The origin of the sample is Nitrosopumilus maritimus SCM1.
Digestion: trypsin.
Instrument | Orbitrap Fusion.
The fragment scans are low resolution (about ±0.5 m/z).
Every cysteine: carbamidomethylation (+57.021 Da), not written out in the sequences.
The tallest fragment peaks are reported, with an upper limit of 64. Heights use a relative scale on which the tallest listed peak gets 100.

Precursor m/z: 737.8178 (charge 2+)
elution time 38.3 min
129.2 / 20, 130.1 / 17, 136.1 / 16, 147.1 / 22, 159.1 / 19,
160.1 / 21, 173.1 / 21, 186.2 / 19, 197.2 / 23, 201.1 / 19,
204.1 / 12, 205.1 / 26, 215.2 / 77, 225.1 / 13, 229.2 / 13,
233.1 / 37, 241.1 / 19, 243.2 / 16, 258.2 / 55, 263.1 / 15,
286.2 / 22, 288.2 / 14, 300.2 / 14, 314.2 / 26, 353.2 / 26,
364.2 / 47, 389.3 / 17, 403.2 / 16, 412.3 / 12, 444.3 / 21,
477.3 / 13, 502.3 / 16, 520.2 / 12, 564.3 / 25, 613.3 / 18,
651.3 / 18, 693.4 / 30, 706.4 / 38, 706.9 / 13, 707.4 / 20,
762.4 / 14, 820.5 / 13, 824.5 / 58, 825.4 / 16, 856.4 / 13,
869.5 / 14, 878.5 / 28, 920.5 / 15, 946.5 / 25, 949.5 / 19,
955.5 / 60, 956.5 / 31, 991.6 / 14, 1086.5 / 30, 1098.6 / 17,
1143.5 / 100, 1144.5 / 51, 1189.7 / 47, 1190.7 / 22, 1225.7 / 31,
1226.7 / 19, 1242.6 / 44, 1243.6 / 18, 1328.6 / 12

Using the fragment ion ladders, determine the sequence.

A neutral mass of 1473.621 Da follows from the precursor at m/z 737.8178 with charge 2+.

y ions in order from the C-terminus, measured from water plus a proton (19.018):
y1 147.1: +128.1 = K/Q
y2 204.1: +57.0 = G
y3 364.2: +160.1 = C(+57.02)
y4 477.3: +113.1 = L/I
y5 564.3: +87.0 = S
y6 693.4: +129.1 = E
y7 824.5: +131.1 = M
y8 955.5: +131.0 = M
y9 1086.5: +131.0 = M
y10 1143.5: +57.0 = G
y11 1242.6: +99.1 = V
Whole peptide (MH+) minus the last y ion: 232.0 = a gap that may be M + T (this step gives no order)

b-ion series, N-terminus onward, starting at 1.007 (a proton):
b2 233.1: +232.1 = a gap that may be M + T (this step gives no order)
b ion 389.3: +156.2 = a gap that may be R, or G + V (this step gives no order)
b ion 520.2: +130.9 = M
b ion 651.3: +131.1 = M
b ion 1328.6: +677.3 = a gap, not read here
The last b ion falls 128.0 short of MH+ minus water, which corresponds to K/Q

These singly charged ions give only part of the sequence: <gap 232.1>VGMMMESLCG(K/Q). Leu and Ile weigh the same, so both are written L.

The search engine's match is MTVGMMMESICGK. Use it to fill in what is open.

232.1: MT, 232.088 by calculation
Whole peptide: calculated 1473.616 Da, measured 1473.621.

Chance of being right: 99%
Ions assigned: 1143.5: y10, 215.2: b2-H2O, 955.5: y8, 824.5: y7, 1144.5: y10 isotope, 364.2: y3, 1242.6: y11, 233.1: b2, 956.5: y8 isotope, 693.4: y6, 1086.5: y9, 314.2: b3-H2O, 205.1: a2, 564.3: y5, 147.1: y1, 129.2: y1-H2O, 186.2: y2-H2O, 651.3: b6, 1243.6: y11 isotope, 389.3: b4, 502.3: b5-H2O, 825.4: y7 isotope, 477.3: y4, 204.1: y2, 1328.6: b12, 520.2: b5